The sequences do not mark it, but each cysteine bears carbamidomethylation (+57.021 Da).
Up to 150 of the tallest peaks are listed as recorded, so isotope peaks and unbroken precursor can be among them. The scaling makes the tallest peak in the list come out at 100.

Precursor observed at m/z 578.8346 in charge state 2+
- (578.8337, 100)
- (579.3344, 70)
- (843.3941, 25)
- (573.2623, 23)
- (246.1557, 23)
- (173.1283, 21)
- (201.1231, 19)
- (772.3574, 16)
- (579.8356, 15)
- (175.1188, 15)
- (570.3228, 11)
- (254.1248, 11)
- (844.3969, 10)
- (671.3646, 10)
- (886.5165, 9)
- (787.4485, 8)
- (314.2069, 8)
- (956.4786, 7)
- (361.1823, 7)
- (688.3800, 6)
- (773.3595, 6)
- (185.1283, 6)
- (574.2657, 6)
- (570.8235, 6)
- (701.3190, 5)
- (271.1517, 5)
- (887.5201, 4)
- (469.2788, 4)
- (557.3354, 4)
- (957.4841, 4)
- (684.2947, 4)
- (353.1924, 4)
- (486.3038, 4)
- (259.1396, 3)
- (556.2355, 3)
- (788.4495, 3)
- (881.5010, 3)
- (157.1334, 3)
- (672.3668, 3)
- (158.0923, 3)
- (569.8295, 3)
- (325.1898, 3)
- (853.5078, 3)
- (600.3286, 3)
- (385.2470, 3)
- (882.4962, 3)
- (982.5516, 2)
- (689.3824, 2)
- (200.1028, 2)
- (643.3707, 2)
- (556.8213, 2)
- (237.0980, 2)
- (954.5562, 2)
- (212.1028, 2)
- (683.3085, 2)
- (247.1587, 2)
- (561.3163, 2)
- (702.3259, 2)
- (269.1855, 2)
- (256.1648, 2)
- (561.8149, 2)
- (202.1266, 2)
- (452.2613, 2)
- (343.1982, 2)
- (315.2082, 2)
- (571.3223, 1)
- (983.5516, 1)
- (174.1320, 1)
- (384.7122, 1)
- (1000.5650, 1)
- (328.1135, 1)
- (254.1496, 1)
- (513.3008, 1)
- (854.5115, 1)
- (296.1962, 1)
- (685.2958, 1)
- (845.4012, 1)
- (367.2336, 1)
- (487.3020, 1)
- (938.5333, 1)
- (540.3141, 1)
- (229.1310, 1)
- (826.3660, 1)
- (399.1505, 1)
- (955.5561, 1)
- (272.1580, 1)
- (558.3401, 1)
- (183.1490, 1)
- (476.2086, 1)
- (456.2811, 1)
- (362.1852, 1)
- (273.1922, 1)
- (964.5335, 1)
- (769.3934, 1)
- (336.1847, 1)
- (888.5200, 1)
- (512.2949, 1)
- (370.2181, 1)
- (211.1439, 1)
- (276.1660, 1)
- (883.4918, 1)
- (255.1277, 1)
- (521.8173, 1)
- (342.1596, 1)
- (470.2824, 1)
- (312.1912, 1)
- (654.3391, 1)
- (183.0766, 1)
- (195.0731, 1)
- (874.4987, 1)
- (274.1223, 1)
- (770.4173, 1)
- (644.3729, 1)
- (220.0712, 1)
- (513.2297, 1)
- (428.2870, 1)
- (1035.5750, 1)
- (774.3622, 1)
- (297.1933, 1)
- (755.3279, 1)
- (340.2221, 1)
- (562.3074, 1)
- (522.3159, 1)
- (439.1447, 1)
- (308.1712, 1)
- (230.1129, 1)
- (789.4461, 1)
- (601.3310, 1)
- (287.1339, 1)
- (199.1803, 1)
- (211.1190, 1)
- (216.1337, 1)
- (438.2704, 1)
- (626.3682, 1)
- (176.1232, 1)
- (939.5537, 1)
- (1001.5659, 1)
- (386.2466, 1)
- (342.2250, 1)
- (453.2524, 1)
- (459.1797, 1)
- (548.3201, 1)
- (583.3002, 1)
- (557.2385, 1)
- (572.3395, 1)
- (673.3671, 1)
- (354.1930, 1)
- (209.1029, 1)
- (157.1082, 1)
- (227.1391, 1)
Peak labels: 175.1188 [y1 +R] | 276.1660 [y2 +T] | 486.3038 [y4 +PL] | 557.3354 [y5 +A] | 688.3800 [y6 +M] | 787.4485 [y7 +V] | 886.5165 [y8 +V] | 521.8173 [y9 2+ +R] | 271.1517 [b2 +NR] | 370.2181 [b3 +V] | 600.3286 [b5 +VM] | 671.3646 [b6 +A] | 336.1847 [b6 2+] | 384.7122 [b7 2+ +P] | 881.5010 [b8 +L] | 982.5516 [b9 +T] | 157.1082 [y1-H2O] | 158.0923 [y1-NH3] | 259.1396 [y2-NH3] | 540.3141 [y5-NH3] | 770.4173 [y7-NH3] | 513.3008 [y9-NH3 2+] | 254.1248 [b2-NH3] | 353.1924 [b3-NH3] | 452.2613 [b4-NH3] | 583.3002 [b5-NH3] | 654.3391 [b6-NH3] | 964.5335 [b9-H2O] | 342.2250 [a3] | 643.3707 [a6] | 853.5078 [a8] | 954.5562 [a9] | 569.8295 [precursor-H2O 2+] | 570.3228 [precursor-NH3 2+] | 578.8337 [precursor 2+] | 312.1912 [internal PLT] | 176.1232 [y1 13C] | 255.1277 [b2-NH3 13C] | 272.1580 [b2 13C] | 354.1930 [b3-NH3 13C] | 522.3159 [y9 2+ 13C] | 558.3401 [y5 13C] | 570.8235 [precursor-NH3 2+ 13C] | 571.3223 [precursor-NH3 2+ 13C2] | 579.3344 [precursor 2+ 13C] | 579.8356 [precursor 2+ 13C2] | 601.3310 [b5 13C] | 644.3729 [a6 13C] | 672.3668 [b6 13C] | 673.3671 [b6 13C2] | 689.3824 [y6 13C] | 788.4495 [y7 13C] | 789.4461 [y7 13C2] | 854.5115 [a8 13C] | 887.5201 [y8 13C] | 888.5200 [y8 13C2] | 955.5561 [a9 13C] | 983.5516 [b9 13C]
Best candidate: NRVVMAPLTR
Confidence: confident, 99%
Not ruled out: none close
Modifications: none | Chemical formula: C49H89N17O13S | Calculated monoisotopic mass: 1155.6546 Da | Precursor mass error: +0.0 ppm | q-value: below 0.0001 | Species: Ruegeria pomeroyi | Precursor neutral mass: 1155.655 Da
Probably mixed in: SLIAAQPDDAR, 2+, precursor 578.80. Ions: 201.1231 [b2] | 246.1557 [y2] | 314.2069 [b3] | 361.1823 [y3] | 385.2470 [b4] | 456.2811 [b5] | 476.2086 [y4] | 573.2623 [y5] | 701.3190 [y6] | 772.3574 [y7] | 843.3941 [y8] | 956.4786 [y9]

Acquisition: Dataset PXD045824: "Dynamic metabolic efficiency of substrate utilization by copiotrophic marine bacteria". Species listed for the study: Alteromonas macleodii and Ruegeria pomeroyi DSS-3. Conditions of this sample: strain: DSS-3; material: cells; medium: glucose + acetate. Cleavage enzyme: trypsin. The instrument in this experiment was Orbitrap Fusion.